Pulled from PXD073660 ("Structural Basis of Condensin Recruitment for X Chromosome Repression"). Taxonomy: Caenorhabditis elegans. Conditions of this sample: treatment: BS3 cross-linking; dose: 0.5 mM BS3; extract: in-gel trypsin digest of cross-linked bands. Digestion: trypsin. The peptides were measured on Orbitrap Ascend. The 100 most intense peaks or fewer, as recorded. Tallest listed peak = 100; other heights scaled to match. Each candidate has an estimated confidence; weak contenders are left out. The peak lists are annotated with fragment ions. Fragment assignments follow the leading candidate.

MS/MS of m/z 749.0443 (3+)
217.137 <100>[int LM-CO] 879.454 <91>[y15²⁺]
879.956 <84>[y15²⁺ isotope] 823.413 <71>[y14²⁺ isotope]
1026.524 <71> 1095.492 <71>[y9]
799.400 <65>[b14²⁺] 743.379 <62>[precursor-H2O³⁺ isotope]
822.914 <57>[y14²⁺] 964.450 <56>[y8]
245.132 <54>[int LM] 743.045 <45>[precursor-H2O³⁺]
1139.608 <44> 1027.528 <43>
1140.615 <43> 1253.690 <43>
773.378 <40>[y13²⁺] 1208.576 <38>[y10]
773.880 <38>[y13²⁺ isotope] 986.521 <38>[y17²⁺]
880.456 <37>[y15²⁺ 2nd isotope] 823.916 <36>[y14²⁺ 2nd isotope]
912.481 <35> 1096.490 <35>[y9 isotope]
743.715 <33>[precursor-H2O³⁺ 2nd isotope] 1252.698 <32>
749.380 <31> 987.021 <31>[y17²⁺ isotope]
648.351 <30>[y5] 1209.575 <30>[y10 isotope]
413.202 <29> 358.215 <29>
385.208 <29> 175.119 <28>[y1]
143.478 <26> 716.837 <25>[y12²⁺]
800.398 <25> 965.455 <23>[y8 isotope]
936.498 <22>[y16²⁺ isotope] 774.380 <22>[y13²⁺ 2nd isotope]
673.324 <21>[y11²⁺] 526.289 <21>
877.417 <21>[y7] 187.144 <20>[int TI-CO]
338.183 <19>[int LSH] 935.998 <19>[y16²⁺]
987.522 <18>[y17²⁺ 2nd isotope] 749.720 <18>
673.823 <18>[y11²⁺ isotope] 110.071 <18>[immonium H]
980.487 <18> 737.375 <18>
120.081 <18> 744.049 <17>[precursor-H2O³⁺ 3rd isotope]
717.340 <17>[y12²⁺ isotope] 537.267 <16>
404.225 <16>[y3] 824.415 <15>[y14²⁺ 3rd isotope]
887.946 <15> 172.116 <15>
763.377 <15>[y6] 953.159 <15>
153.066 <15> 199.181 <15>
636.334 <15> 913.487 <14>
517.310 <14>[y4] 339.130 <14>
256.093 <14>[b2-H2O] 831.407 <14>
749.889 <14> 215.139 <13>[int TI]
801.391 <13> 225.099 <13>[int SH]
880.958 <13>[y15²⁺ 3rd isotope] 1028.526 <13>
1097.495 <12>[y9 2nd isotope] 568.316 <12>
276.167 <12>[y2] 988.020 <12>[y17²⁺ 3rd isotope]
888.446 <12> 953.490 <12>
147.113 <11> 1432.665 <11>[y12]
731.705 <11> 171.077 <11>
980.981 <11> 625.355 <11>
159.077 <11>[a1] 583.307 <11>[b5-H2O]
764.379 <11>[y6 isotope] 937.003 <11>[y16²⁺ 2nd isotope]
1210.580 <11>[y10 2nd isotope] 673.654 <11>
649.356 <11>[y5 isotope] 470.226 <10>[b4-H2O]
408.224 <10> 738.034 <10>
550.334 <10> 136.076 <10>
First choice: E(+57.02)STILVLSHLMSNDMIQTR
P(correct): 30%
Next best: (+57.02)-ESTILVLSHLMSNDMIQTR (prob. 5%)
Same sequence; the site is what is uncertain.
Neutral mass: 2244.111 Da